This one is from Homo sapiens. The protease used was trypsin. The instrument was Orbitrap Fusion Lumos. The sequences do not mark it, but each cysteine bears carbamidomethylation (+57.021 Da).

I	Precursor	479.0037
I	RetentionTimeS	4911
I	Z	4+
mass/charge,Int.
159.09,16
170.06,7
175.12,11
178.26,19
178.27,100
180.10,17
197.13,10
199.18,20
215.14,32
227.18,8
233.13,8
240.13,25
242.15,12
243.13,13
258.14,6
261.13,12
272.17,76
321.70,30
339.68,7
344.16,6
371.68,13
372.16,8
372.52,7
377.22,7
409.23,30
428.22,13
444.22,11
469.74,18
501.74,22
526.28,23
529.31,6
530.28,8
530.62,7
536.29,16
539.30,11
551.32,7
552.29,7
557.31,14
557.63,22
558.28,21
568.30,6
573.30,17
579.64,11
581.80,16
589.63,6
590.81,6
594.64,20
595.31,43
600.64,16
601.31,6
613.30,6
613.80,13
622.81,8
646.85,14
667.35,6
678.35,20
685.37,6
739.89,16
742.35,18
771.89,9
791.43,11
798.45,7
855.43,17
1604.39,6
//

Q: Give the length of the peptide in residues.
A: 14 residues in total.

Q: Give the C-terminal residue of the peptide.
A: That is arginine (R).

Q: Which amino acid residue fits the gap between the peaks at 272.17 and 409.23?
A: It works out to 137.06, which fits histidine (H) (residue mass 137.06).

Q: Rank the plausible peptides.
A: LEKWLQLM(ox)LM(ox)WHPR
Match probability: 98%

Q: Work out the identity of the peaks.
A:
- 159.09: imm. W
- 175.12: y(1)
- 215.14: a(2)
- 233.13: int LM(ox)-CO
- 240.13: int EK-H2O
- 242.15: int LQ
- 243.13: b(2)
- 258.14: int EK
- 261.13: int LM(ox)
- 272.17: y(2)
- 339.68: y(5)-CH4SO²⁺
- 371.68: y(5)²⁺
- 372.52: y(8)³⁺
- 409.23: y(3)
- 428.22: y(6)²⁺
- 444.22: int EKW
- 469.74: y(7)-CH4SO²⁺
- 501.74: y(7)²⁺
- 526.28: y(8)-CH4SO²⁺
- 529.31: a(4)
- 539.30: b(4)-H2O
- 557.31: b(4)
- 557.63: y(12)³⁺
- 558.28: y(8)²⁺
- 595.31: y(4)
- 600.64: y(13)³⁺
- 613.80: y(9)-NH3²⁺
- 678.35: y(5)-CH4SO
- 739.89: y(11)-CH4SO²⁺
- 742.35: y(5)
- 771.89: y(11)²⁺
- 791.43: y(6)-CH4SO
- 798.45: b(6)
- 855.43: y(6)

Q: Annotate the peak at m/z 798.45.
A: m/z 798.45 represents b(6), namely the first 6 residues (LEKWLQ), charge 1+.